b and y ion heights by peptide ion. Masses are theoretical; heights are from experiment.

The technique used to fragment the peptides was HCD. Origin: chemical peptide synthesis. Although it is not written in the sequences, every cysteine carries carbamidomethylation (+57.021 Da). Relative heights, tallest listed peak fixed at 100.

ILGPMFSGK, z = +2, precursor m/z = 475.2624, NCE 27
227.175 = 20 <b2>, 284.197 = 3 <b3>, 291.166 = 4 <y3>, 333.668 = 6 <y6++>,
362.178 = 4 <y7++>, 418.720 = 3 <y8++>, 438.235 = 4 <y4>, 569.275 = 2 <y5>,
666.328 = 9 <y6>, 723.349 = 100 <y7>, 836.433 = 23 <y8>

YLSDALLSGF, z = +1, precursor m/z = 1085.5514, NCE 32
166.086 = 15 <y1>, 223.108 = 10 <y2>, 277.155 = 39 <b2>, 310.140 = 16 <y3>,
364.187 = 22 <b3>, 423.224 = 10 <y4>, 479.214 = 34 <b4>, 550.251 = 100 <b5>,
663.335 = 61 <b6>, 776.419 = 9 <b7>

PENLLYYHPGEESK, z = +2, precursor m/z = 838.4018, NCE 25
147.113 = 5 <y1>, 227.103 = 20 <b2>, 234.145 = 16 <y2>, 341.146 = 46 <b3>,
363.187 = 5 <y3>, 454.230 = 46 <b4>, 492.230 = 1 <y4>, 567.314 = 32 <b5>,
611.791 = 4 <y10++>, 646.304 = 90 <y6>, 721.833 = 5 <b12++>, 725.354 = 33 <y12++>,
730.377 = 19 <b6>, 765.349 = 9 <b13++>, 783.363 = 43 <y7>, 789.875 = 13 <y13++>,
893.440 = 12 <b7>, 946.427 = 53 <y8>, 1030.499 = 36 <b8>, 1109.490 = 100 <y9>,
1222.574 = 53 <y10>, 1313.616 = 5 <b11>, 1335.658 = 12 <y11>, 1442.659 = 12 <b12>,
1449.701 = 18 <y12>, 1578.743 = 1 <y13>

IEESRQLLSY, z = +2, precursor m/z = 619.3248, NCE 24
182.081 = 24 <y1>, 243.134 = 24 <b2>, 269.113 = 93 <y2>, 372.177 = 5 <b3>,
382.197 = 12 <y3>, 428.730 = 19 <b7++>, 485.272 = 18 <b8++>, 495.281 = 2 <y4>,
498.261 = 2 <y8++>, 528.788 = 31 <b9++>, 562.783 = 3 <y9++>, 615.310 = 3 <b5>,
623.340 = 1 <y5>, 743.368 = 6 <b6>, 779.441 = 2 <y6>, 856.452 = 37 <b7>,
866.473 = 8 <y7>, 969.536 = 100 <b8>, 995.516 = 34 <y8>, 1056.568 = 18 <b9>,
1124.558 = 9 <y9>

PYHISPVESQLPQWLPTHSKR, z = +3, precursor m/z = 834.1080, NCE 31
175.119 = 18 <y1>, 261.123 = 4 <b2>, 303.214 = 2 <y2>, 314.680 = 2 <y5++>,
348.179 = 5 <b6++>, 363.206 = 14 <y6++>, 390.246 = 7 <y3>, 397.713 = 5 <b7++>,
398.182 = 34 <b3>, 419.748 = 4 <y7++>, 462.235 = 12 <b8++>, 505.751 = 7 <b9++>,
511.266 = 16 <b4>, 527.305 = 5 <y4>, 569.780 = 5 <b10++>, 576.817 = 2 <y9++>,
598.298 = 23 <b5>, 625.344 = 32 <y10++>, 626.322 = 7 <b11++>, 681.886 = 5 <y11++>,
695.351 = 4 <b6>, 725.405 = 100 <y6>, 794.420 = 11 <b7>, 838.489 = 25 <y7>,
923.462 = 16 <b8>, 952.013 = 7 <y16++>, 995.529 = 14 <y17++>, 1010.494 = 9 <b9>,
1024.569 = 30 <y8>, 1052.071 = 7 <y18++>, 1138.553 = 20 <b10>, 1152.627 = 11 <y9>,
1249.680 = 96 <y10>, 1251.637 = 32 <b11>, 1362.764 = 5 <y11>, 1476.748 = 2 <b13>

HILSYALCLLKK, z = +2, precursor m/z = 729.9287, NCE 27
147.113 = 9 <y1>, 251.150 = 99 <b2>, 275.208 = 11 <y2>, 364.234 = 16 <b3>,
388.292 = 5 <y3>, 451.266 = 6 <b4>, 479.744 = 3 <b8++>, 501.376 = 2 <y4>,
536.286 = 3 <b9++>, 548.315 = 2 <y9++>, 604.857 = 2 <y10++>, 614.330 = 4 <b5>,
661.407 = 17 <y5>, 685.367 = 8 <b6>, 774.491 = 5 <y6>, 798.451 = 5 <b7>,
845.528 = 9 <y7>, 958.482 = 8 <b8>, 1008.591 = 10 <y8>, 1071.566 = 9 <b9>,
1095.623 = 32 <y9>, 1184.650 = 17 <b10>, 1208.707 = 100 <y10>, 1312.745 = 3 <b11>,
1321.791 = 13 <y11>

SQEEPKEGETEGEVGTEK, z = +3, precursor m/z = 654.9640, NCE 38
147.113 = 25 <y1>, 216.098 = 100 <b2>, 276.155 = 19 <y2>, 345.140 = 24 <b3>,
377.203 = 22 <y3>, 434.225 = 73 <y4>, 474.183 = 6 <b4>, 533.293 = 60 <y5>,
662.336 = 12 <y6>, 696.828 = 19 <y13++>, 719.357 = 81 <y7>, 745.354 = 50 <y14++>,
828.373 = 11 <b7>, 848.400 = 26 <y8>, 885.395 = 2 <b8>, 949.447 = 32 <y9>,
1014.437 = 7 <b9>, 1078.490 = 4 <y10>, 1115.485 = 2 <b10>, 1135.511 = 30 <y11>,
1264.554 = 28 <y12>, 1392.649 = 4 <y13>

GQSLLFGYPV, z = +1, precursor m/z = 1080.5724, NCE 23
215.139 = 7 <y2>, 378.202 = 2 <y3>, 386.203 = 1 <b4>, 499.287 = 5 <b5>,
582.292 = 8 <y5>, 646.356 = 13 <b6>, 695.376 = 4 <y6>, 703.377 = 8 <b7>,
808.460 = 2 <y7>, 866.441 = 100 <b8>, 963.493 = 3 <b9>

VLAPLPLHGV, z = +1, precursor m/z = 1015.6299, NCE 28
213.160 = 2 <b2>, 284.197 = 2 <b3>, 312.167 = 37 <y3>, 381.250 = 4 <b4>,
425.251 = 2 <y4>, 494.334 = 7 <b5>, 522.303 = 100 <y5>, 591.386 = 6 <b6>,
635.388 = 4 <y6>, 704.471 = 14 <b7>, 732.440 = 60 <y7>, 803.477 = 22 <y8>,
841.529 = 33 <b8>, 898.551 = 10 <b9>, 916.561 = 6 <y9>